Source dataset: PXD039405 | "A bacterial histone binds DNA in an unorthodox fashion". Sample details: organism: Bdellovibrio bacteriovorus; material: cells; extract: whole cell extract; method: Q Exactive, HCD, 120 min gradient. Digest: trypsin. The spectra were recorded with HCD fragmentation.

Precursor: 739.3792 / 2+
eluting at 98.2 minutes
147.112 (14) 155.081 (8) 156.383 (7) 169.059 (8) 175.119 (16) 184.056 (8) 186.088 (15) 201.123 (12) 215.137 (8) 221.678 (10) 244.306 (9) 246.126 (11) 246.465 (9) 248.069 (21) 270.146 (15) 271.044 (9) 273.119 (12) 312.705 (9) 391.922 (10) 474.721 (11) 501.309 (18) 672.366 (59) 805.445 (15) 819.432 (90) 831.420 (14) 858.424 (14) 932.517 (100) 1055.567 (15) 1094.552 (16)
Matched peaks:
| m/z | ion |
|---|---|
| 147.11 | y1 +K |
| 672.37 | y7 |
| 819.43 | y8 +F |
| 932.52 | y9 +I |
| 186.09 | b2 +GQ |
| 273.12 | b3 +S |
| 169.06 | b2-NH3 |
| 155.08 | int(GP) |
| 201.12 | int(SL) |
| 248.07 | int(SC[Carbamidomethyl]) |
Proposed peptide: GQSC[Carbamidomethyl]IIFGNGPSLK - 0.99
Modifications: carbamidomethylation on C4 | Formula: C64H104N18O20S | Calculated monoisotopic mass: 1476.7395 Da | Explained intensity: 60% | Protein: 6-hydroxymethylpterin diphosphokinase MptE-like domain-containing protein (Bd1677, Q6MMF6) | Species: Bdellovibrio bacteriovorus | Measured neutral mass: 1476.744 Da | Residues the ladder does not order: G1-Q2, C4-I5, G8-L13